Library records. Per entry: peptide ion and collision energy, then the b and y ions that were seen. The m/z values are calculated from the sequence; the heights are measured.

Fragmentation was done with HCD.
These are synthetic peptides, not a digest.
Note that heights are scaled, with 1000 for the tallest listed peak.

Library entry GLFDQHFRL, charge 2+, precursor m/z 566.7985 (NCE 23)
132.1019, 10 y1
171.1128, 120 b2
288.2030, 170 y2
318.1812, 70 b3
350.6981, 60 y5++
408.2116, 150 y6++
433.2082, 90 b4
435.2714, 260 y3
481.7458, 1000 y7++
501.2512, 400 b8++
538.2878, 100 y8++
561.2667, 50 b5
572.3303, 310 y4
698.3256, 160 b6
700.3889, 230 y5
815.4158, 360 y6
845.3940, 120 b7
962.4843, 320 y7

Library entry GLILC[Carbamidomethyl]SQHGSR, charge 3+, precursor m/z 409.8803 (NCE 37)
171.1128, 260 b2
175.1190, 220 y1
228.6193, 160 y4++
262.1510, 100 y2
284.1969, 50 b3
292.6486, 10 y5++
319.1725, 660 y3
336.1646, 120 y6++
416.1799, 490 y7++
456.2314, 710 y4
472.7220, 110 y8++
584.2899, 260 y5
671.3220, 1000 y6
831.3526, 740 y7
944.4366, 130 y8

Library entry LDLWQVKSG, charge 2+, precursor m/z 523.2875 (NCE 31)
163.0713, 350 y2
229.1183, 1000 b2
291.1663, 710 y3
342.2024, 360 b3
352.6899, 90 y6++
390.2347, 480 y4
409.2320, 200 y7++
485.7715, 30 b8++
518.2933, 700 y5
528.2817, 160 b4
656.3402, 80 b5
704.3726, 800 y6
755.4086, 80 b6
817.4567, 410 y7
932.4836, 370 y8

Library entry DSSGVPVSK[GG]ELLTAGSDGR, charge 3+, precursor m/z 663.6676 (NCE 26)
175.1190, 20 y1
203.0663, 40 b2
232.1404, 50 y2
332.1565, 20 y7++
347.1198, 130 b4
347.1674, 20 y3
434.1994, 30 y4
446.1881, 210 b5
491.2209, 250 y5
550.7646, 10 b10++
562.2579, 180 y6
607.3066, 20 b11++
642.3093, 20 b7
663.3057, 880 y7
663.8486, 290 b12++
674.3468, 80 y12++
714.3724, 20 b13++
723.8810, 10 y13++
772.4073, 1000 y14++
776.3897, 140 y8
821.9416, 20 y15++
889.4738, 30 y9
893.9683, 40 y17++
1018.5164, 30 y10
1100.5219, 20 b10
1213.6060, 30 b11
1347.6863, 20 y12

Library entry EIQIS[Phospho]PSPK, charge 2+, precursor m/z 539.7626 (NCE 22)
147.1128, 80 y1
243.1339, 230 b2
244.1656, 140 y2
331.1976, 40 y3
371.1925, 190 b3
418.6993, 420 y7++
428.2504, 320 y4
475.2414, 50 y8++
484.2766, 40 b4
595.2487, 1000 y5
708.3328, 570 y6
836.3914, 250 y7

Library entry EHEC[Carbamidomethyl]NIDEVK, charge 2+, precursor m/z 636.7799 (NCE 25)
147.1128, 320 y1
246.1812, 450 y2
267.1088, 690 b2
375.2238, 190 y3
396.1514, 230 b3
490.2508, 200 y4
514.1929, 40 b8++
556.1820, 40 b4
572.2586, 540 y9++
603.3348, 80 y5
670.2250, 40 b5
717.3777, 140 y6
783.3090, 70 b6
877.4084, 420 y7
898.3359, 140 b7
1006.4510, 1000 y8
1027.3785, 280 b8
1126.4470, 190 b9

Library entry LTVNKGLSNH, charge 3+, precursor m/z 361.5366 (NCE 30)
156.0768, 1000 y1
215.1390, 230 b2
270.1197, 190 y2
328.1797, 230 y6++
357.1517, 440 y3
385.2012, 550 y7++
428.2504, 80 b4
434.7354, 240 y8++
470.2358, 170 y4
485.2592, 230 y9++
527.2573, 940 y5
655.3522, 330 y6
769.3951, 420 y7

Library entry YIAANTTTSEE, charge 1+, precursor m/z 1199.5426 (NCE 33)
148.0604, 30 y1
277.1030, 100 y2
277.1547, 880 b2
348.1918, 1000 b3
364.1351, 100 y3
419.2289, 240 b4
465.1827, 130 y4
533.2719, 130 b5
566.2304, 70 y5
634.3195, 120 b6
735.3672, 40 b7

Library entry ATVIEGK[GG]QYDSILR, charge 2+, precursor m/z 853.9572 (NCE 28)
173.0921, 60 b2
175.1190, 130 y1
272.1605, 240 b3
288.2030, 100 y2
385.2445, 160 b4
401.2871, 40 y3
488.3191, 230 y4
514.2871, 70 b5
568.8066, 30 y8++
571.3086, 20 b6
597.3173, 90 y9++
603.3461, 150 y5
661.8386, 120 y10++
718.3806, 370 y11++
766.4094, 300 y6
767.9149, 200 y12++
813.4465, 90 b7
818.4387, 60 y13++
894.4680, 440 y7
941.5051, 40 b8
1136.6058, 180 y8
1193.6273, 1000 y9
1219.5953, 40 b10
1322.6699, 840 y10
1435.7540, 270 y11
1534.8224, 40 y12

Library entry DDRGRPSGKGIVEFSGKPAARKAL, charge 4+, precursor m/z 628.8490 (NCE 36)
132.1019, 40 y1
300.6461, 20 b5++
331.2340, 20 y3
363.7347, 360 y7++
387.1623, 20 b3
427.7822, 30 y8++
456.2929, 10 y9++
456.5724, 10 b13+++
485.2467, 20 b9++
487.3351, 10 y4
499.8089, 30 y10++
505.5952, 10 b14+++
513.7574, 30 b10++
558.3722, 50 y5
570.2994, 60 b11++
573.3431, 30 y11++
596.3113, 80 b17+++
619.8336, 90 b12++
628.6623, 40 b18+++
684.3549, 260 b13++
687.3986, 10 y13++
726.4621, 1000 y7
757.8892, 100 b14++
801.4052, 90 b15++
829.9159, 190 b16++
854.5571, 10 y8
893.9634, 80 b17++
911.5785, 40 y9
998.6105, 30 y10

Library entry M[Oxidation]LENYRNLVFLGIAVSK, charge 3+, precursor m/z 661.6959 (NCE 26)
147.1128, 128 y1
234.1448, 51 y2
261.1267, 179 b2
333.2133, 51 y3
390.1693, 77 b3
404.2504, 51 y4
417.7578, 77 y8++
469.2134, 179 b7++
517.3344, 26 y5
525.7555, 795 b8++
574.3559, 564 y6
575.2897, 359 b9++
648.8239, 205 b10++
658.9061, 77 y12++
687.4399, 333 y7
705.3659, 77 b11++
733.8766, 77 b12++
740.4377, 77 y13++
797.4592, 333 y14++
834.5084, 1000 y8
861.9805, 410 y15++
918.5225, 51 y16++
933.5768, 154 y9
937.4196, 77 b7
1050.5037, 179 b8
1149.5721, 154 b9
1296.6405, 51 b10